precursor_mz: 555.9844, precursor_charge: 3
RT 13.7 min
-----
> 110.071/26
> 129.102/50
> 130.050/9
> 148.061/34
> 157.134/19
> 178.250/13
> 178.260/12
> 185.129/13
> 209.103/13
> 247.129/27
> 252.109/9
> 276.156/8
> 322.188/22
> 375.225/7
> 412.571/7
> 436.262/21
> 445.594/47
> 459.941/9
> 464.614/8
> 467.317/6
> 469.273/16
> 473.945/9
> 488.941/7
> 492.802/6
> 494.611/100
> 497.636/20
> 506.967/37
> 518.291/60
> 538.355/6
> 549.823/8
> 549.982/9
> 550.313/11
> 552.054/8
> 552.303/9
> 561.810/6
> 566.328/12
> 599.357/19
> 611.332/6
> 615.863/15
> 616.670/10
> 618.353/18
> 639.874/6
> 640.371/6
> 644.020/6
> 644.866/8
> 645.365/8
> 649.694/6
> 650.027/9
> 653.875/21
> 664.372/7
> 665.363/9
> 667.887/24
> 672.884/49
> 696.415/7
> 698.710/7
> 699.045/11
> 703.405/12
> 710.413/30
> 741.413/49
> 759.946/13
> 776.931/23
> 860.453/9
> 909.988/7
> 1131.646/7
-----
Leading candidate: IAHNVSSKNRKAIVE
Chance of being right: 99%
Formula: C71H124N24O22
Calculated monoisotopic mass: 1664.9322 Da
Precursor error: -0.5 ppm
Backbone bonds with an ion: 9 of 14
Species: Homo sapiens
Order taken from the database: S6-K11
Peak labels: {"494.611": "y13(3+)", "518.291": "y14(3+)", "741.413": "y13(2+)", "672.884": "y12(2+)", "148.061": "y1", "710.413": "b13(2+)", "247.129": "y2", "110.071": "imm. H", "776.931": "y14(2+)", "322.188": "b3", "653.875": "b12(2+)", "157.134": "a2", "618.353": "b11(2+)", "615.863": "y11(2+)", "759.946": "b14(2+)", "185.129": "b2", "566.328": "y10(2+)", "550.313": "prec-17(3+)", "130.050": "y1-18", "549.982": "prec-18(3+)", "645.365": "b12-18(2+) 13C", "644.866": "b12-18(2+)", "664.372": "y12-17(2+)", "1131.646": "y10"}

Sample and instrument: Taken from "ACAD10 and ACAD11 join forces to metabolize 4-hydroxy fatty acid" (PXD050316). Organism: Homo sapiens. Proteolytic enzyme: Glu-C. The spectra come from Orbitrap Fusion Lumos, and fragmentation was by HCD.